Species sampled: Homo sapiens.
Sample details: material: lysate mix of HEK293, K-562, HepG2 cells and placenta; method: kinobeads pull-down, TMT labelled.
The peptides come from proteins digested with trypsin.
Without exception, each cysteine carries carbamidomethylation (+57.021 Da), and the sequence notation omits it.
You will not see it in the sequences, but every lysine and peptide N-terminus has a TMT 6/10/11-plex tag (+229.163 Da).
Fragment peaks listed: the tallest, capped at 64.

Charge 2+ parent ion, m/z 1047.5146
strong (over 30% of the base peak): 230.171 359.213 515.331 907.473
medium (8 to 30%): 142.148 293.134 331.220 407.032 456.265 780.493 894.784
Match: EPFFHGQDNYDQLVR, probable
Elemental formula: C92[13C]4H137N24[15N]O28
Precursor mass error: -1.1 ppm
Intensity explained: 75%
Bonds covered: 4 of 14
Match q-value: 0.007
Interpreted peaks: 515.33 [y4], 907.47 [y7], 359.21 [b1], 456.27 [b2], 331.22 [a1], 230.17 [cleaved tag]